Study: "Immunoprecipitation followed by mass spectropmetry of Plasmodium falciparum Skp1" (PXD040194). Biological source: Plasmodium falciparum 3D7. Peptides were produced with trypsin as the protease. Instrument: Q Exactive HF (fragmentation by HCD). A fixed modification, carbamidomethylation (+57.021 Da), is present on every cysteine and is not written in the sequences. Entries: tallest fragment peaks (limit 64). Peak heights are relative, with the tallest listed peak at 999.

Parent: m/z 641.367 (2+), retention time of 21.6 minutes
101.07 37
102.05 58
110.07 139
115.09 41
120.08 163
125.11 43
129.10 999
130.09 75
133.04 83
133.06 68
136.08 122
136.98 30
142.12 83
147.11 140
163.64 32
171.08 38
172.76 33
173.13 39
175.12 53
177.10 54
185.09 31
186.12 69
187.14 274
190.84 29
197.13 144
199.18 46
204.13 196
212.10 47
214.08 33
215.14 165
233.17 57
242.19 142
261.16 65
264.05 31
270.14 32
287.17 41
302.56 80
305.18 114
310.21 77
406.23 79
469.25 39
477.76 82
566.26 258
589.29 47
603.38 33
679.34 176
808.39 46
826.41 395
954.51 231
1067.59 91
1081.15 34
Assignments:
m/z 120.08: imm F
m/z 129.10: y1-H2O
m/z 130.09: y1-NH3
m/z 133.04: imm C(cam)
m/z 147.11: y1
m/z 186.12: y2-H2O
m/z 187.14: a2
m/z 197.13: b2-H2O
m/z 204.13: y2
m/z 215.14: b2
m/z 233.17: FI-CO internal
m/z 242.19: LK internal
m/z 261.16: FI internal
m/z 287.17: y3-H2O
m/z 305.18: y3
m/z 310.21: b3-H2O
m/z 406.23: y4
m/z 477.76: y8(2+)
m/z 566.26: y5
m/z 603.38: b5
m/z 679.34: y6
m/z 826.41: y7
m/z 954.51: y8
m/z 1067.59: y9
Rank 1: LTLKFICTTGK 99%
PTMs: only the fixed ones | Calculated monoisotopic mass: 1280.7162 Da | Intensity explained: 75% | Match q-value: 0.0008 | Organism: Aequorea victoria